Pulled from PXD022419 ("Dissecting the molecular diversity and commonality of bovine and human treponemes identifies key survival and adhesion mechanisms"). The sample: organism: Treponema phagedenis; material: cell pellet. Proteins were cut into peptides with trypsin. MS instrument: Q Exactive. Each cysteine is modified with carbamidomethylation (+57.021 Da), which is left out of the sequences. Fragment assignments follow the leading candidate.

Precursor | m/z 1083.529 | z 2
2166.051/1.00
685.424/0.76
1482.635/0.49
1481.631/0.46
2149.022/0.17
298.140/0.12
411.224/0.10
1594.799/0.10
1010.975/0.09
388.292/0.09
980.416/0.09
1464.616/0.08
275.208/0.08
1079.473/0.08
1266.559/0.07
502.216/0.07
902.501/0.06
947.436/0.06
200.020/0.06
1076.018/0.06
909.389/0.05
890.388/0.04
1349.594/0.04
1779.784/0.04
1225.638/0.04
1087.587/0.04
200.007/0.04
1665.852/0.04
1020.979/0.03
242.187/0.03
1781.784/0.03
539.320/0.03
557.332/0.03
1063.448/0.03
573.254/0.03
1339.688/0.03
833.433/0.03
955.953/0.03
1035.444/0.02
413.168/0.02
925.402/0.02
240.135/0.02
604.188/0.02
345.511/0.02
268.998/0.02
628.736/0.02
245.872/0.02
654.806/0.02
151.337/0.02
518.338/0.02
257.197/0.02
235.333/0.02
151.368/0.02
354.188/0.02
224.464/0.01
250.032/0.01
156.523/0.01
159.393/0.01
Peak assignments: 275.21: y2 | 388.29: y3 | 685.42: y6 | 1087.59: y9 | 502.22: b4 | 573.25: b5 | 1079.47: b10 | 1481.63: b13 | 257.20: y2-H2O | 1010.98: y18-NH3++ | 240.14: b2-H2O | 925.40: b9-NH3 | 1464.62: b13-NH3 | 2166.05: p | 298.14: PAE internal | 411.22: PAEL internal | 413.17: DPAE internal | 539.32: PAELK internal | 1482.64: b13 isotope
Leading candidate: KEEDAGPTNHWTDPAELKK
Probability correct: 0.90
Also possible: n/a
Modified residues: none
Elemental formula: C94H144N26O33
Intensity explained: 71%
Observed mass: 2165.043 Da